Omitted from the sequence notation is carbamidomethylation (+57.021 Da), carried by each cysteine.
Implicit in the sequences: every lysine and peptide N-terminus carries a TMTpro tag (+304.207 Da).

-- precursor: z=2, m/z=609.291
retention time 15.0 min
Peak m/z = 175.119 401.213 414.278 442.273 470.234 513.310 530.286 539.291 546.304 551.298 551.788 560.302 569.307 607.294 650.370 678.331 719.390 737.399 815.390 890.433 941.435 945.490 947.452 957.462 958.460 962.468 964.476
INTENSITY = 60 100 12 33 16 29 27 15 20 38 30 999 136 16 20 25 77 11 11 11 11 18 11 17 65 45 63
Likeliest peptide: HAHS(ph)PER [0.99]
Modified residues: phosphorylation on S4
Elemental formula: C42[13C]7H78N15[15N]2O17P
Monoisotopic mass: 1216.5675 Da
Matched intensity: 73%
Bond coverage: 5 of 6
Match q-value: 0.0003
Taxon: Homo sapiens
Measured neutral mass: 1216.567 Da
Peak assignments:
- 175.12: y1
- 401.21: y3
- 414.28: a1
- 442.27: b1
- 470.23: y4-H3PO4
- 513.31: b2
- 560.30: p-H3PO4²⁺
- 607.29: y5-H3PO4
- 650.37: b3
- 678.33: y6-H3PO4
- 719.39: b4-H3PO4
- 945.49: b6-H3PO4

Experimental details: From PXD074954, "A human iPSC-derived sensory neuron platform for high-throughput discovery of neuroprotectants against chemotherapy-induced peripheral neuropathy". Source organism: Homo sapiens. Conditions of this sample: run type: fraction series; extract: Fe-NTA phosphopeptide enrichment; fraction: 7. Protease used: trypsin. Fragmentation: HCD; instrument: Orbitrap Ascend.